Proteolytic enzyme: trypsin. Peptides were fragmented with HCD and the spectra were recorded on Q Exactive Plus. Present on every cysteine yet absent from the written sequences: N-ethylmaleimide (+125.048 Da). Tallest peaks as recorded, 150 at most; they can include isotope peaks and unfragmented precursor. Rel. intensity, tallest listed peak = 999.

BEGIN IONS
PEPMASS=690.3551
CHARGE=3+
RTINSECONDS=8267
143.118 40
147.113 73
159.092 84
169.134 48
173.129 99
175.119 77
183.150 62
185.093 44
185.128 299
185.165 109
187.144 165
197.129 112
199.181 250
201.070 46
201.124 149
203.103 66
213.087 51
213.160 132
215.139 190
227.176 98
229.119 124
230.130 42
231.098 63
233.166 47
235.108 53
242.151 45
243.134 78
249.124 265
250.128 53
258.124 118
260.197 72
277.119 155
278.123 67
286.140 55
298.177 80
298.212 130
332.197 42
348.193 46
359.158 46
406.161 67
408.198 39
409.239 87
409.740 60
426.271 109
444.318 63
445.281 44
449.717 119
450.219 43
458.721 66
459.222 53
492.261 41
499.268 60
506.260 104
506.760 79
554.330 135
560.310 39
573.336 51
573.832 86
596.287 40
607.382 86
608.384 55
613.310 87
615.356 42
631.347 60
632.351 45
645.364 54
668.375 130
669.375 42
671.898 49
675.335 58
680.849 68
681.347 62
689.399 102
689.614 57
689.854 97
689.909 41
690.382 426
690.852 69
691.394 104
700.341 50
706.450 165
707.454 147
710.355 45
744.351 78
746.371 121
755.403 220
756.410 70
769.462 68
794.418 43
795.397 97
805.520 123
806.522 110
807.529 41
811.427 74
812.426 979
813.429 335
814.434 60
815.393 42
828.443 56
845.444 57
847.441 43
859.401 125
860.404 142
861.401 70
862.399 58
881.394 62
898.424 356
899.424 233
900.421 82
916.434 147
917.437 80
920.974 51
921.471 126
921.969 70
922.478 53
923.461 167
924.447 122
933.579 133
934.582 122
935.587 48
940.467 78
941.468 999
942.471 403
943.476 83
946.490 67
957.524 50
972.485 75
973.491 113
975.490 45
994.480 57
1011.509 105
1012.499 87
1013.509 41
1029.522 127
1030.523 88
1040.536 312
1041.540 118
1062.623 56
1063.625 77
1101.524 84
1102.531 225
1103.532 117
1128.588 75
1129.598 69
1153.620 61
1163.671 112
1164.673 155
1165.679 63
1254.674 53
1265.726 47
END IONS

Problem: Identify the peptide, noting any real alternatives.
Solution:
1. WALQNMATLVEGSNQQIR[+10.0083] (confidence 99%)

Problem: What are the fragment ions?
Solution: 941.47 (y8), 812.43 (y7), 942.47 (y8 iso1), 898.42 (b8-H2O), 813.43 (y7 iso1), 1040.54 (y9), 185.13 (y1), 899.42 (b8-H2O iso1), 755.40 (y6), 215.14 (internal TL), 923.46 (y8-H2O), 187.14 (internal TL-CO), 201.12 (internal VE-CO), 916.43 (b8), 554.33 (y4), 213.16 (internal LV), 298.21 (y2), 668.38 (y5), 1029.52 (b9), 229.12 (internal VE), 924.45 (y8-NH3), 258.12 (b2), 1041.54 (y9 iso1), 197.13 (internal TL-H2O), 426.27 (y3), 185.17 (internal LV-CO), 1011.51 (b9-H2O), 795.40 (y7-NH3), 1030.52 (b9 iso1), 409.24 (y3-NH3), 613.31 (b5), 1012.50 (b9-NH3), 159.09 (W immonium), 943.48 (y8 iso2), 900.42 (b8-H2O iso2), 917.44 (b8 iso1), 744.35 (b6), 1128.59 (b10), 756.41 (y6 iso1), 1129.60 (b10 iso1), 1153.62 (y10), 814.43 (y7 iso2), 499.27 (b4), 286.14 (internal VEG), 1254.67 (y11), 242.15 (internal LQ), 794.42 (y7-H2O), 815.39 (b7), 230.13 (a2), 669.38 (y5 iso1), 1013.51 (b9-NH3 iso1), 596.29 (b5-NH3)

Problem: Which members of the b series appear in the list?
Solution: b2, b4, b5, b6, b7, b8, b9 and b10.